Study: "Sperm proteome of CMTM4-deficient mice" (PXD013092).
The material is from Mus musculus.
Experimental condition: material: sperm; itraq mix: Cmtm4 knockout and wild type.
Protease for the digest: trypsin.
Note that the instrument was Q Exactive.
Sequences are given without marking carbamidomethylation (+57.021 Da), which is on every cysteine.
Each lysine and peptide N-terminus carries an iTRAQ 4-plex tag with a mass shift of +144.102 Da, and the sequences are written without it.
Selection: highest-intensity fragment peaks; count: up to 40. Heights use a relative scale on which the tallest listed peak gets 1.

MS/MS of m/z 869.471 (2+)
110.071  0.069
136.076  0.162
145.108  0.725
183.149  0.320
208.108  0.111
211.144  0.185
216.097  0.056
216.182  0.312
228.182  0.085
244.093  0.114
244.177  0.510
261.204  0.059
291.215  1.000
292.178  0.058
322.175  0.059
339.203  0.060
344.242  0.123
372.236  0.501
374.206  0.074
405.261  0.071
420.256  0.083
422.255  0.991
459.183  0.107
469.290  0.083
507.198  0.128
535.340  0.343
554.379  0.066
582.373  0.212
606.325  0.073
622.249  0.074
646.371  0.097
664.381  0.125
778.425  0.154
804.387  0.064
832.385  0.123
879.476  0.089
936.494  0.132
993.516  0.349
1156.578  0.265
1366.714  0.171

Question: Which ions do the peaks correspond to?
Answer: y1 +K (291.215), y2 +M (422.255), y3 +I (535.340), y4 +E (664.381), y5 +N (778.425), y6 +T (879.476), y7 +G (936.494), y8 +G (993.516), y9 +Y (1156.578), y11 +PI (1366.714), b1 +V (244.177), b2 +Q (372.236), b3 +P (469.290), b4 +I (582.373), y4-H2O (646.371), a1 (216.182), a2 (344.242), a4 (554.379), int(PI-CO) (183.149), int(PI) (211.144), int(TN) (216.097), int(NE) (244.093), int(QPI) (339.203), int(PIY) (374.206), imm Y (136.076), whole tag (145.108)

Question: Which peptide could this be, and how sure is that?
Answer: VQPIYGGTNEIMK 99%

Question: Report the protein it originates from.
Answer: Long-chain specific acyl-CoA dehydrogenase, mitochondrial (Acadl, P51174), residues 407 to 419.